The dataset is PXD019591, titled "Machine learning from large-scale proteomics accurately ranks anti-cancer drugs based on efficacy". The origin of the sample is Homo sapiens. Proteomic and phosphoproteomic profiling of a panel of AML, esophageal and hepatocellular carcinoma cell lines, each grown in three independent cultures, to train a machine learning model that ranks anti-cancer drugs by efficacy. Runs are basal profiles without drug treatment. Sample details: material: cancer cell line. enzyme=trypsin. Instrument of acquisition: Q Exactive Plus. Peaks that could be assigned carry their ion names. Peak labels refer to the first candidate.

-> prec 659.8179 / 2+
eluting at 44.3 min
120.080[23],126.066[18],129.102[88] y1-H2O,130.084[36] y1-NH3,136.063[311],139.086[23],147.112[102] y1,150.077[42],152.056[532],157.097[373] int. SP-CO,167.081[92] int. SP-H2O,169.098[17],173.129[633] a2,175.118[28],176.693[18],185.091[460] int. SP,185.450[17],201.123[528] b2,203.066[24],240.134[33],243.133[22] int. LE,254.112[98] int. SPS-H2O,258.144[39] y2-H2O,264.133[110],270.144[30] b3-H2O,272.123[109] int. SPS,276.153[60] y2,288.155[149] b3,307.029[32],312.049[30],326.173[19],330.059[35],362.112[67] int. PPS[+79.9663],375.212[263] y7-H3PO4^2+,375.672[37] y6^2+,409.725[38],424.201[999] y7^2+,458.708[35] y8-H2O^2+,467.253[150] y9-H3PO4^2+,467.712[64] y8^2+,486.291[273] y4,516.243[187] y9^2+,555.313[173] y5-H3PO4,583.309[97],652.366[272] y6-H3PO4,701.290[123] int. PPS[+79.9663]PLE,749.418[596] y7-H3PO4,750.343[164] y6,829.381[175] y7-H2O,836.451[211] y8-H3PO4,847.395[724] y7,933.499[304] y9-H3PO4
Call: SLSPSPPS[+79.9663]PLEK, very high
PTMs: phosphorylation on S8 | Elemental formula: C55H92N13O22P | Error: -0.4 ppm | Share of listed intensity explained: 84% | Backbone bonds with an ion: 8 of 11 | Measured neutral mass: 1317.621 Da